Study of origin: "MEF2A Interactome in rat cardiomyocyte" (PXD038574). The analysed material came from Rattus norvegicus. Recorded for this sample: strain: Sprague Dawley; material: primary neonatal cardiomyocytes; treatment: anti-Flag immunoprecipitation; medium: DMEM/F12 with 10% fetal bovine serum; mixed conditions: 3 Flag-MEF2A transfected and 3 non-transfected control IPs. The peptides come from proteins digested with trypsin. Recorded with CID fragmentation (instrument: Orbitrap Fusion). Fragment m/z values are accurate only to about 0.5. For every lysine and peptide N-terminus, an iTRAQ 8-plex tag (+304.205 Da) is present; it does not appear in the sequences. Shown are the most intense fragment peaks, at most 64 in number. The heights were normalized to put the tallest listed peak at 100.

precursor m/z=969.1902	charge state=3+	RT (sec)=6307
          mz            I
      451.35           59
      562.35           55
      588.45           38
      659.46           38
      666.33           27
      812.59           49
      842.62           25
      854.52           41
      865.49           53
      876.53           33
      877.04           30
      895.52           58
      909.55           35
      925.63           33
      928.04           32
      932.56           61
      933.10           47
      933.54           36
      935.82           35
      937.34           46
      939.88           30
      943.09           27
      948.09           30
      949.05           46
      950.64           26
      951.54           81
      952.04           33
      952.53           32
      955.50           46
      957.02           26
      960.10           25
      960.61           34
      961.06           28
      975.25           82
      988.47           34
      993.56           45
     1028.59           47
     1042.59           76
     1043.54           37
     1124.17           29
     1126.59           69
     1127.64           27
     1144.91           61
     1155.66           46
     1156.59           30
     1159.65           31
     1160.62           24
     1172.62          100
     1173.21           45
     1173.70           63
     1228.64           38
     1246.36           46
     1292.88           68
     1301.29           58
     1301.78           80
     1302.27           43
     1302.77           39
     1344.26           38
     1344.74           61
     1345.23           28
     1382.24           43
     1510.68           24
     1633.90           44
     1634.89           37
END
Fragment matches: 451.35 -> y1 | 562.35 -> b3 | 588.45 -> y2 | 659.46 -> y3 | 909.55 -> y5 | 932.56 -> y15++ | 1042.59 -> b7 | 1043.54 -> b7 13C | 1124.17 -> b19++ | 1155.66 -> b8 | 1156.59 -> b8 13C | 1159.65 -> b20++ | 1172.62 -> y19++
Rank 1: AADHVEDLPGALSTLSDLHAHK
P(correct): 90%
Not ruled out: none close
Calculated monoisotopic mass: 2904.5555 Da | Precursor mass error: -2.3 ppm | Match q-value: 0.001 | Measured neutral mass: 2904.549 Da